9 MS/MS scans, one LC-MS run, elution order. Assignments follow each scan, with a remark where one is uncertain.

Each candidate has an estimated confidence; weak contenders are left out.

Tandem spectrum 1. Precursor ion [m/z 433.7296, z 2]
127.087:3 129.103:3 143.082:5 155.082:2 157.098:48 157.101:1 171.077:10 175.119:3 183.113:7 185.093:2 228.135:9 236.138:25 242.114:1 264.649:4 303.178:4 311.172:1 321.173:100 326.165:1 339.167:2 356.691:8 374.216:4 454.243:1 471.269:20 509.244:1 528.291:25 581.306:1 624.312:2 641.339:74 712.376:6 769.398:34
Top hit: PGPPGSAGAR (99%)
Fragment annotation:
a2: 127.087
b2: 155.082
y1: 175.119
y3: 303.178
y8²⁺: 356.691
y4: 374.216
y8: 712.376
y9: 769.398

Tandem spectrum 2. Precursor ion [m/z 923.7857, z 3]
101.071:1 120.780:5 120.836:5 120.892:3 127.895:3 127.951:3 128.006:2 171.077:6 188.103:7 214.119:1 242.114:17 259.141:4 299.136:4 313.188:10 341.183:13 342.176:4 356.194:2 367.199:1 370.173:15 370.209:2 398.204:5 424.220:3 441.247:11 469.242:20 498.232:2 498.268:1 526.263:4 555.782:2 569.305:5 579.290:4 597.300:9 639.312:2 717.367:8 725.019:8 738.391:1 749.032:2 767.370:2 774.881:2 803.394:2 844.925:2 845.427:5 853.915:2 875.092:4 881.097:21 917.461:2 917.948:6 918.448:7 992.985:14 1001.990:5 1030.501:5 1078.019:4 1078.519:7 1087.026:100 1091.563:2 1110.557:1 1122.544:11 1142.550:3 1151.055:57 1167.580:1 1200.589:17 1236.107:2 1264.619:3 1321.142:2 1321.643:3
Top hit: GAP(ox)GAVGAP(ox)GPAGATGDRGEAGPAGPAGP(ox)AGPR (25%); else GAP(ox)GAVGAP(ox)GPAGATGDRGEAGPAGPAGPAGP(ox)R (25%); else GAP(ox)GAVGAP(ox)GPAGATGDRGEAGPAGP(ox)AGPAGPR (25%); else other (25%)
Fragment annotation (first sequence):
a2: 101.071
internal P(ox)G: 171.077
a3: 214.119
b3: 242.114
b4: 299.136
internal P(ox)GAV: 341.183
a5: 342.176
b5: 370.173
internal P(ox)GAVG: 398.204
a6: 441.247
b6: 469.242
a7: 498.268
b7: 526.263
a8: 569.305
b8-H2O: 579.290
b8: 597.300
y15²⁺: 639.312
y16²⁺: 717.367
y8: 738.391
b10: 767.370
y17²⁺: 774.881
y18²⁺: 803.394
y19²⁺: 853.915
y31³⁺: 881.097
y21²⁺: 917.948
y21²⁺ iso1: 918.448
y23-H2O²⁺: 992.985
y23²⁺: 1001.990
y24²⁺: 1030.501
y25-H2O²⁺: 1078.019
y25-NH3²⁺: 1078.519
y25²⁺: 1087.026
y13: 1091.563
y26²⁺: 1122.544
y27-NH3²⁺: 1142.550
y27²⁺: 1151.055
y28²⁺: 1200.589
y29²⁺: 1236.107
y30²⁺: 1264.619
y31²⁺: 1321.142
y31²⁺ iso1: 1321.643

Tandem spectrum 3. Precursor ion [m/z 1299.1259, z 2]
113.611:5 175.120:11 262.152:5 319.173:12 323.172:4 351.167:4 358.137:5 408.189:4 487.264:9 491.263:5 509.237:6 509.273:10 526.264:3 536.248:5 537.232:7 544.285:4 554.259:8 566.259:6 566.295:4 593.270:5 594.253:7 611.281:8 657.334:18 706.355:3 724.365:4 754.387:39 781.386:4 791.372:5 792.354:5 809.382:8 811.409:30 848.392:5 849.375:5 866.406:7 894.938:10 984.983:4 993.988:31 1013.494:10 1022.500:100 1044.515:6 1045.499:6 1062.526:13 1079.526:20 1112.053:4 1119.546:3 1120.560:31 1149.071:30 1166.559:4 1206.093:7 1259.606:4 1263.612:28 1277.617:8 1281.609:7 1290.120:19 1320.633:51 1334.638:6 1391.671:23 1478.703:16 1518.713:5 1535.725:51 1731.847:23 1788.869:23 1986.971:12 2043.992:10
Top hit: GENGPVGPTGPVGSAGPSGPNGPP(ox)GPAGSR (90%)
Fragment annotation:
y1: 175.120
y2: 262.152
y3: 319.173
b4: 358.137
y5: 487.264
internal PVGPTG: 509.273
a6: 526.264
b6-H2O: 536.248
b6-NH3: 537.232
y6: 544.285
b6: 554.259
b7-H2O: 593.270
b7-NH3: 594.253
b7: 611.281
y7: 657.334
y8: 754.387
a9: 781.386
b9-H2O: 791.372
b9-NH3: 792.354
b9: 809.382
y9: 811.409
b10-H2O: 848.392
b10-NH3: 849.375
b10: 866.406
y21²⁺: 894.938
y23-H2O²⁺: 984.983
y23²⁺: 993.988
y24-H2O²⁺: 1013.494
y11: 1022.500
b12-H2O: 1044.515
b12-NH3: 1045.499
b12: 1062.526
y12: 1079.526
y26-NH3²⁺: 1112.053
b13: 1119.546
y26²⁺: 1120.560
y27²⁺: 1149.071
y13: 1166.559
y28²⁺: 1206.093
b15-H2O: 1259.606
y14: 1263.612
b15: 1277.617
p-H2O²⁺: 1290.120
y15: 1320.633
b16: 1334.638
y16: 1391.671
y17: 1478.703
b18: 1518.713
y18: 1535.725
y20: 1731.847
y21: 1788.869
y23: 1986.971
y24: 2043.992

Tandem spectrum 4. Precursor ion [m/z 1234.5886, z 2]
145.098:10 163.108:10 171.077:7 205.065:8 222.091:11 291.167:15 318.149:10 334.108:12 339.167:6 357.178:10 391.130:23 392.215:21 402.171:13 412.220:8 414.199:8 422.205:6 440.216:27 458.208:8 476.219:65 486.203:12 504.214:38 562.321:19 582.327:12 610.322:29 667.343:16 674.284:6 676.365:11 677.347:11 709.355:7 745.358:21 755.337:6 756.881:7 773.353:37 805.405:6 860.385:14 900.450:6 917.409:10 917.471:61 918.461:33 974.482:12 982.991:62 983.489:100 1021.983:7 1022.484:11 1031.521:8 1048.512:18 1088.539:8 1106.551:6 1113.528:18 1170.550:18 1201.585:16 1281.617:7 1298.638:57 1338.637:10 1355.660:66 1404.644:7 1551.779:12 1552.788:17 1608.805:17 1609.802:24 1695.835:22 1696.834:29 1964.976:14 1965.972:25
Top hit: not identified

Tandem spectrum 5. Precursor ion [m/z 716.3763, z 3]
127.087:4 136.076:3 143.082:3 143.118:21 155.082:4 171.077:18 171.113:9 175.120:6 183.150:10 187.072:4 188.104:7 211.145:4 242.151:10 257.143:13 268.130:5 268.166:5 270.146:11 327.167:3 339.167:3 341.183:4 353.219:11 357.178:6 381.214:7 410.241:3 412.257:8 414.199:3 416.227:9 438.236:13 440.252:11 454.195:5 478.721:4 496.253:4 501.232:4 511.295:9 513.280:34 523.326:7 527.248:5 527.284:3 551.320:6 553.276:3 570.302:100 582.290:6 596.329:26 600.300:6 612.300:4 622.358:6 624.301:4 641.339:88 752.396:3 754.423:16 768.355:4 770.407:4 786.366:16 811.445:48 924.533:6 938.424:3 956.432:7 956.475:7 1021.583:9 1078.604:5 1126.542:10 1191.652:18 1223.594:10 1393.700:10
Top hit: GLP(ox)GVSGSVGEP(ox)GPLGIAGPP(ox)GAR (65%); else other (35%)
Fragment annotation:
internal GP-CO: 127.087
internal P(ox)G-CO: 143.082
a2: 143.118
internal GP: 155.082
internal P(ox)G: 171.077
b2: 171.113
y1: 175.120
internal PL-CO: 183.150
internal GE: 187.072
internal PL: 211.145
internal GIA: 242.151
y5²⁺: 257.143
internal P(ox)GP: 268.130
internal GPL: 268.166
internal P(ox)GV: 270.146
internal AGPP(ox): 339.167
b4: 341.183
internal P(ox)GVS: 357.178
internal P(ox)GPL: 381.214
a5: 412.257
internal P(ox)GVSG: 414.199
y4: 416.227
internal P(ox)GPLG: 438.236
b5: 440.252
y5-NH3: 496.253
internal P(ox)GVSGS: 501.232
y11²⁺: 511.295
y5: 513.280
b6: 527.284
internal P(ox)GPLGI: 551.320
y6-NH3: 553.276
y6: 570.302
y13²⁺: 596.329
y7: 641.339
b9-H2O: 752.396
y8: 754.423
b9: 770.407
y9: 811.445
y10: 924.533
b11: 956.475
y11: 1021.583
y12: 1078.604
b13: 1126.542
y13: 1191.652
b14: 1223.594
b16: 1393.700

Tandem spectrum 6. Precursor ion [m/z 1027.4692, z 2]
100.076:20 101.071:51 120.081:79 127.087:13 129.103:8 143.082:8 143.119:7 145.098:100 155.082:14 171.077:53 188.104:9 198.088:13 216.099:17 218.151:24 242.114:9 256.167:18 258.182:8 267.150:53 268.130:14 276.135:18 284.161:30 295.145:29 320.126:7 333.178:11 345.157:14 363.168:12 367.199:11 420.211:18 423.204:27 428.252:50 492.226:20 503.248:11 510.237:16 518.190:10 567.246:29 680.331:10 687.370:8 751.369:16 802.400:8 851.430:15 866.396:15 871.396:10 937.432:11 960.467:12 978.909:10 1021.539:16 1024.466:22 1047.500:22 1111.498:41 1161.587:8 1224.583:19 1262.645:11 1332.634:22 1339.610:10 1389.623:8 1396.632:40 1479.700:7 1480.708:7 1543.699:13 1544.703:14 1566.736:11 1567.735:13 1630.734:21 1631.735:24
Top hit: FFQSFGDLSSADAIM(ox)SN(deam)AK picked at isotope +1 (90%)
Fragment annotation:
Q immonium: 101.071
F immonium: 120.081
y1-H2O: 129.103
internal QS-CO: 188.104
internal QS-H2O: 198.088
internal QS: 216.099
y2: 218.151
a2: 267.150
internal FQ: 276.135
b2: 295.145
internal FGD: 320.126
y3: 333.178
internal FQS-H2O: 345.157
internal FQS: 363.168
y4: 420.211
b3: 423.204
b4-H2O: 492.226
y5-CH4SO: 503.248
b4: 510.237
y5: 567.246
y6: 680.331
y7-CH4SO: 687.370
y7: 751.369
y8-CH4SO: 802.400
y8: 866.396
y9: 937.432
y10-CH4SO: 960.467
y10: 1024.466
y11-CH4SO: 1047.500
y11: 1111.498
y12: 1224.583
y14-CH4SO: 1332.634
y13: 1339.610
y14: 1396.632
y15-CH4SO: 1479.700
y15-CH4SO iso1: 1480.708
y15: 1543.699
y15 iso1: 1544.703
y16-CH4SO: 1566.736
y16-CH4SO iso1: 1567.735
y16: 1630.734
y16 iso1: 1631.735

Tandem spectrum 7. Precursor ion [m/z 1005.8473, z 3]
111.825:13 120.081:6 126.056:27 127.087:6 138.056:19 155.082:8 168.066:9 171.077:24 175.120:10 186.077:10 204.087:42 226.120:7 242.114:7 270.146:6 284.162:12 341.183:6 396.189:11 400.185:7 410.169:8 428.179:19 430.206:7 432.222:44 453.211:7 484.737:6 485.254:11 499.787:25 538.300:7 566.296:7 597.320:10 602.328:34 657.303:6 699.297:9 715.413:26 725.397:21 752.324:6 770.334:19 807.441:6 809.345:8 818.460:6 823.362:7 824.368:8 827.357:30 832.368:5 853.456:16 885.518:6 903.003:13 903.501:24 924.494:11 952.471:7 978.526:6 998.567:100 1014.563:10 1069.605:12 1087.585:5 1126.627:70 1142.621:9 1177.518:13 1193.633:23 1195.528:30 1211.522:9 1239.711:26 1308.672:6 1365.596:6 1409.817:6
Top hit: GPSGEP(ox)GTAGPP(ox)GTP(ox)GP(ox)QGLLGAP(ox)GILGLP(ox)GSR (45%); else GPSGEP(ox)GTAGP(ox)P(ox)GTP(ox)GPQGLLGAP(ox)GILGLP(ox)GSR (20%); else GPSGEP(ox)GTAGP(ox)P(ox)GTPGP(ox)QGLLGAP(ox)GILGLP(ox)GSR (5%); else other (30%)
Fragment annotation (first sequence):
a2: 127.087
b2: 155.082
internal P(ox)G: 171.077
y1: 175.120
internal AGP: 226.120
b3: 242.114
internal P(ox)GI: 284.162
internal GLP(ox)G: 341.183
a5: 400.185
b5-H2O: 410.169
b5: 428.179
y4: 432.222
y10²⁺: 499.787
y6: 602.328
b8: 699.297
y7: 715.413
b9-H2O: 752.324
b9: 770.334
b10-H2O: 809.345
b10: 827.357
y9: 885.518
y10: 998.567
y11: 1069.605
y12: 1126.627
b14-H2O: 1177.518
b14: 1195.528
y13: 1239.711
b16: 1365.596
y15: 1409.817

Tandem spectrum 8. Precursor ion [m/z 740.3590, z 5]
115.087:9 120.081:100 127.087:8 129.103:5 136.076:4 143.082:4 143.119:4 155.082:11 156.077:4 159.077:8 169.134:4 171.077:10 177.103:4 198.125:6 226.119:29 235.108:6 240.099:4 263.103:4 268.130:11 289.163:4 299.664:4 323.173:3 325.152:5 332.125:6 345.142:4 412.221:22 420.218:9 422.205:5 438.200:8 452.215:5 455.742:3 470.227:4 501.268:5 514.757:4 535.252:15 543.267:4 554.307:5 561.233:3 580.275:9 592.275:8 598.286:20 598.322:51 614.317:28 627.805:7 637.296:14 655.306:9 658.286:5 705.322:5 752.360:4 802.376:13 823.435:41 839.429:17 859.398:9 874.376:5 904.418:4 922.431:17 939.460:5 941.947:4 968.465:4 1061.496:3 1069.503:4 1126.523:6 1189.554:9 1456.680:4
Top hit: TGDAGPVGPP(ox)GPP(ox)GPP(ox)GP(ox)PGPPSGGFDFSFLPQPPQEK (20%); else TGDAGPVGPP(ox)GP(ox)PGPP(ox)GPP(ox)GPPSGGFDFSFLPQPPQEK (20%); else other (60%)
Fragment annotation (first sequence):
F immonium: 120.081
internal GP-CO: 127.087
y1-H2O: 129.103
internal P(ox)G-CO: 143.082
internal GP: 155.082
b2: 159.077
internal P(ox)G: 171.077
internal PQ-CO: 198.125
internal PQ: 226.119
internal FS: 235.108
internal FD: 263.103
internal GPP(ox): 268.130
y5²⁺: 299.664
internal PQP: 323.173
internal GPP(ox)G: 325.152
b4: 345.142
y7²⁺: 412.221
internal P(ox)GPP(ox)G: 438.200
internal PPQE: 452.215
y4: 501.268
internal PP(ox)GPP(ox)G: 535.252
internal PSGGFD: 561.233
b7-H2O: 580.275
b7: 598.286
y5: 598.322
b8-H2O: 637.296
b8: 655.306
b9: 752.360
y7: 823.435
b11-H2O: 904.418
b11: 922.431
y17²⁺: 939.460
b14: 1189.554
b17: 1456.680

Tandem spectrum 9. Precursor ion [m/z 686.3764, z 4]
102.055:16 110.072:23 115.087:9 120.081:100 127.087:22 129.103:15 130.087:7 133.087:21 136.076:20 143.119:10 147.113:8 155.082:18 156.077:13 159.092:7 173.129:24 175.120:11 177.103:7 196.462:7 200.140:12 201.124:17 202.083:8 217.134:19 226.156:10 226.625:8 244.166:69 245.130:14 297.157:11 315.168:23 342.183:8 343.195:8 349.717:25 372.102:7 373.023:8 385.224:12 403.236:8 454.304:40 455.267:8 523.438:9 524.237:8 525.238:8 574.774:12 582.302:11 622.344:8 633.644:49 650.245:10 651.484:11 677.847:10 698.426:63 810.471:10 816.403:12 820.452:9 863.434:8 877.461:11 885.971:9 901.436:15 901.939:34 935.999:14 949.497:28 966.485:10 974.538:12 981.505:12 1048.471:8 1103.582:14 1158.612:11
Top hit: LSNLLQLHLQHN(deam)NLEEFPFPLPK (40%); else LSNLLQLHLQHNN(deam)LEEFPFPLPK (30%); else LSNLLQ(deam)LHLQHNNLEEFPFPLPK (10%); else LSNLLQLHLQ(deam)HNNLEEFPFPLPK (10%)
Fragment annotation (first sequence):
E immonium: 102.055
H immonium: 110.072
F immonium: 120.081
y1-H2O: 129.103
y1-NH3: 130.087
y1: 147.113
a2: 173.129
b2: 201.124
internal SN: 202.083
internal FP-CO: 217.134
y2-H2O: 226.156
y2: 244.166
internal FP: 245.130
b3-H2O: 297.157
b3: 315.168
internal PFP: 342.183
y6²⁺: 349.717
y4: 454.304
internal PFPL: 455.267
y6: 698.426
b14²⁺: 820.452
b16²⁺: 949.497
y8: 974.538
y9: 1103.582

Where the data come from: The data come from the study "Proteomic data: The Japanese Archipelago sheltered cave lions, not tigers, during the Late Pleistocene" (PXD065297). Sample details: organism: Panthera leo; material: bone; setting: modern museum specimen; extract: ammonium bicarbonate extraction, trypsin digestion. Cleaved with trypsin. Instrument and fragmentation method: Orbitrap Exploris 480, HCD.